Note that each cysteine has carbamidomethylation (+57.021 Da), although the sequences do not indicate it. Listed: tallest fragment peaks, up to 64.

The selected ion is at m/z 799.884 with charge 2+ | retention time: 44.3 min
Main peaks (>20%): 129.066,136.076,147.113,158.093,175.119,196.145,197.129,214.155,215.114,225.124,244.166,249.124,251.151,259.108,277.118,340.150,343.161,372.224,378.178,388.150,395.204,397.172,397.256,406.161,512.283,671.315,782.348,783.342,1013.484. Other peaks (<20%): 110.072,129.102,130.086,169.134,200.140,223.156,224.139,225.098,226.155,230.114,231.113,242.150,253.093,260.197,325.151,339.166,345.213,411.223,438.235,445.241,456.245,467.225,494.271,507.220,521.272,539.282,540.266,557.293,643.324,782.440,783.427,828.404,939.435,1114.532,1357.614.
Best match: QIDGATGQNAMN[Deamidated]HIK [0.99]
Calculated monoisotopic mass: 1597.7519 Da | Bond coverage: 9 of 14 | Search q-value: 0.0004
Peak annotations: y1 (147.113), y2 (260.197), y3 (397.256), y4 (512.283), y5 (643.324), y7 (828.404), y9 (1013.484), y10 (1114.532), y13 (1357.614), b2 (242.150), y1-18 (129.102), y1-17 (130.086), y4-18 (494.271), b2-18 (224.139), b2-17 (225.124), b3-18 (339.166), b3-17 (340.150), b4-17 (397.172), b5-18 (467.225), a2 (214.155), int GAT (230.114), H immonium (110.072)

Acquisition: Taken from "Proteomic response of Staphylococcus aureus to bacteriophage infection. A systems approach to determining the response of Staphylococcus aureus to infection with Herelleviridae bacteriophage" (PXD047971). The origin of the sample is Staphylococcus aureus. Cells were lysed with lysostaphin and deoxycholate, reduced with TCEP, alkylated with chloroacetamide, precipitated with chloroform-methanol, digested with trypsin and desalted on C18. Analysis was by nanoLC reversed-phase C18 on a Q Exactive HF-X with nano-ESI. Sample details: strain: SA191REV (sequence type 239); material: cells; medium: LB. Protease used: trypsin.